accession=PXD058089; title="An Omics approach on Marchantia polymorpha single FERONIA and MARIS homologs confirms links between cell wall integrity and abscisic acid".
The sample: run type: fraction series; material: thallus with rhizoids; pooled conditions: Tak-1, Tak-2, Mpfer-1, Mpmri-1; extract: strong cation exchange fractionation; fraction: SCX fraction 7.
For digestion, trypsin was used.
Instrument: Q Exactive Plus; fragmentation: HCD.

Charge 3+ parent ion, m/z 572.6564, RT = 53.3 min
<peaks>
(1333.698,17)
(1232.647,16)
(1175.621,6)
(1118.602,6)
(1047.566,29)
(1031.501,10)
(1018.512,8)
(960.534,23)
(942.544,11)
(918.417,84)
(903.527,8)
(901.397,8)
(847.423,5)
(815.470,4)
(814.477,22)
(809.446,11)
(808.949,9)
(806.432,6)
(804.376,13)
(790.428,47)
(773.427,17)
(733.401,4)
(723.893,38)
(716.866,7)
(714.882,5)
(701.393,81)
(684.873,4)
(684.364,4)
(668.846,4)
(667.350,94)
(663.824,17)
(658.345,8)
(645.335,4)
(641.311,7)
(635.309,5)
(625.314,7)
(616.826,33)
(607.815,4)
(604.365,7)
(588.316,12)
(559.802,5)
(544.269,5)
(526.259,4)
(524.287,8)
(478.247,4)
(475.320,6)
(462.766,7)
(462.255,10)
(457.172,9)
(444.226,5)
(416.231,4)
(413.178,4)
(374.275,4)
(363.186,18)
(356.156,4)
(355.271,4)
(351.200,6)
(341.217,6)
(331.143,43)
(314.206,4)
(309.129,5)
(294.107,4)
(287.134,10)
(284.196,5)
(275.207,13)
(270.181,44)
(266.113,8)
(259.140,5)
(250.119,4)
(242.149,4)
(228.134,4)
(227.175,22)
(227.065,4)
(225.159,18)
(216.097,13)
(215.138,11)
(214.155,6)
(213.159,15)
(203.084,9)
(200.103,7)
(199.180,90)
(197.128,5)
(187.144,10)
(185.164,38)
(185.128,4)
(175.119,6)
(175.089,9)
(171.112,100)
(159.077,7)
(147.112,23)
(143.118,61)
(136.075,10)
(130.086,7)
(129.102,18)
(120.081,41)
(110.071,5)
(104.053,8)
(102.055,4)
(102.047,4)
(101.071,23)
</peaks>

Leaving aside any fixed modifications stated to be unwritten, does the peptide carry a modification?
No modifications to list.

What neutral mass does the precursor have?
The neutral mass is 1714.947 Da, from (m/z − 1.00728) × 3.

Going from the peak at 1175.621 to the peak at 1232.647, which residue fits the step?
The gap amounts to 57.026; the matching residue is glycine (G) at residue mass 57.021.

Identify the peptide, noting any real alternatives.
VAVITGGASGIGEETVKK (prob. 0.99)

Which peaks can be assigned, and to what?
y1+ = 147.112 | y2+ = 275.207 | y3+ = 374.275 | y4+ = 475.320 | y5+ = 604.365 | y6+ = 733.401 | y7+ = 790.428 | y9+ = 960.534 | y10+ = 1047.566 | y10++ = 524.287 | y11+ = 1118.602 | y11++ = 559.802 | y12+ = 1175.621 | y12++ = 588.316 | y13+ = 1232.647 | y13++ = 616.826 | y14+ = 1333.698 | y14++ = 667.350 | y15++ = 723.893 | y16++ = 773.427 | y17++ = 808.949 | b2+ = 171.112 | b3+ = 270.181 | y1-H2O+ = 129.102 | y1-NH3+ = 130.086 | y13-H2O++ = 607.815 | y14-H2O++ = 658.345 | y15-H2O++ = 714.882 | a2+ = 143.118 | int(TG) = 159.077 | int(VI-CO) = 185.164 | int(IT-CO) = 187.144 | int(IT-H2O) = 197.128 | int(VI) = 213.159 | int(IT) = 215.138 | int(TGG) = 216.097 | int(GIG) = 228.134 | int(AVI) = 284.196 | int(TGGA) = 287.134 | int(VIT) = 314.206 | Imm-E = 102.055 | y17++ iso1 = 809.446

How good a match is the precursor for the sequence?
The m/z should be 572.6561 in theory, so the error is +0.5 ppm.

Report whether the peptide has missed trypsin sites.
Cleavage was missed after K17, for a total of 1.

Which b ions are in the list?
b2 and b3.

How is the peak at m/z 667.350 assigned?
Peak m/z 667.350 -> y14++: the last 14 residues (TGGASGIGEETVKK), charge 2+.